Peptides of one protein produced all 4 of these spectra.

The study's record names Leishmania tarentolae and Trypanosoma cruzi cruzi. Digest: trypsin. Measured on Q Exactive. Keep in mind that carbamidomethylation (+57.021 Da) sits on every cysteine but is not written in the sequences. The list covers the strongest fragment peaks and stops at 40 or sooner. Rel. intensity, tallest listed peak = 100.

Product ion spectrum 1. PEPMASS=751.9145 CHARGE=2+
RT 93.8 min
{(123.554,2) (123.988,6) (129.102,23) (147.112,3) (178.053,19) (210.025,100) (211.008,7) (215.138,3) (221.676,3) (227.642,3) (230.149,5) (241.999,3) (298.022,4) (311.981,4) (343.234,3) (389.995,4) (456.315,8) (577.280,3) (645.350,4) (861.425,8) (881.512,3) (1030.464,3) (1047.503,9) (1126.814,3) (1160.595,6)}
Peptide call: LTKLWGNLTEEAK
Estimated probability: 0.99
Peaks accounted for: 129.102 y1-H2O, 147.112 y1, 215.138 b2, 343.234 b3, 456.315 b4, 577.280 y5, 861.425 y8, 1030.464 y9-NH3, 1047.503 y9, 1160.595 y10

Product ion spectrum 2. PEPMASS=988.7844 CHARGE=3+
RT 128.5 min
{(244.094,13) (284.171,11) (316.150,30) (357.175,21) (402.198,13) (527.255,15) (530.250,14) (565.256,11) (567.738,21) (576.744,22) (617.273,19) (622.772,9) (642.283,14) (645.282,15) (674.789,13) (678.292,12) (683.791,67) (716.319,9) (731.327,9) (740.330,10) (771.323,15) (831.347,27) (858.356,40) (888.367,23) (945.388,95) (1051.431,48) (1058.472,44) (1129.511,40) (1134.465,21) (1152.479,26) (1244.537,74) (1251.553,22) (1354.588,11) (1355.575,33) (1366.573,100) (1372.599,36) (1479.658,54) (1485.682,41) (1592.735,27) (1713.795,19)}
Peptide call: KASDGADADGYTVDILQDALSSEDNEKH
Estimated probability: 0.99
Peaks accounted for: 244.094 internal QD, 284.171 y2, 316.150 internal TVD, 357.175 internal LQD, 402.198 b4, 527.255 y4, 565.256 y10²⁺, 567.738 b12-H2O²⁺, 576.744 b12²⁺, 617.273 b13-H2O²⁺, 622.772 y11²⁺, 642.283 y5, 645.282 b7, 674.789 b14-H2O²⁺, 678.292 y12-NH3²⁺, 683.791 b14²⁺, 716.319 b8, 731.327 b15-H2O²⁺, 740.330 b15²⁺, 771.323 y6, 831.347 b9, 858.356 y7, 888.367 b10, 945.388 y8, 1051.431 b11, 1058.472 y9, 1129.511 y10, 1134.465 b12-H2O, 1152.479 b12, 1244.537 y11, 1251.553 b13, 1354.588 y12-H2O, 1355.575 y12-NH3, 1366.573 b14, 1372.599 y12, 1479.658 b15, 1485.682 y13, 1592.735 b16, 1713.795 y15

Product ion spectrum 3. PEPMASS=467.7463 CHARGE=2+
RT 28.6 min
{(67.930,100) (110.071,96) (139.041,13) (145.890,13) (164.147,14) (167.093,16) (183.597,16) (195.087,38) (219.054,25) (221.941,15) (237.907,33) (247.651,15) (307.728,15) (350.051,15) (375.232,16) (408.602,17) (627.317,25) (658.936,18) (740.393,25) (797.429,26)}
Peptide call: HGLHDLSR
Estimated probability: 0.99
Peaks accounted for: 110.071 imm H, 167.093 a2, 195.087 b2, 375.232 y3, 627.317 y5, 740.393 y6, 797.429 y7

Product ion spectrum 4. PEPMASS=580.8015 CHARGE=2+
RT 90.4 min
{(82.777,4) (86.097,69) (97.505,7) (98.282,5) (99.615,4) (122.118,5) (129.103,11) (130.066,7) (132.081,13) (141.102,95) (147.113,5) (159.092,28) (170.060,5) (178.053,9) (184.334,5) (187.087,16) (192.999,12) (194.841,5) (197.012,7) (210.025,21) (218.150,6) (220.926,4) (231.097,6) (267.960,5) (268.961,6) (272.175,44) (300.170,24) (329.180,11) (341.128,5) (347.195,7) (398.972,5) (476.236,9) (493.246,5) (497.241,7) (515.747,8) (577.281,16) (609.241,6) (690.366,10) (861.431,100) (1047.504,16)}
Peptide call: LWGNLTEEAK
Estimated probability: 0.99
Peaks accounted for: 86.097 imm L/I, 129.103 y1-H2O, 147.113 y1, 159.092 imm W, 218.150 y2, 231.097 internal TE, 272.175 a2, 300.170 b2, 329.180 y3-H2O, 347.195 y3, 476.236 y4, 515.747 y9-NH3²⁺, 577.281 y5, 690.366 y6, 861.431 y8, 1047.504 y9

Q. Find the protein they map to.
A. Uncharacterized protein (ECC02_003637, A0A7J6YBB4, Trypanosoma cruzi).

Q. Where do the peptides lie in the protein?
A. LTKLWGNLTEEAK (185-197), LWGNLTEEAK (188-197), HGLHDLSR (398-405), KASDGADADGYTVDILQDALSSEDNEKH (847-874).

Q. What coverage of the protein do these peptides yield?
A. 49 of 874 residues (6%).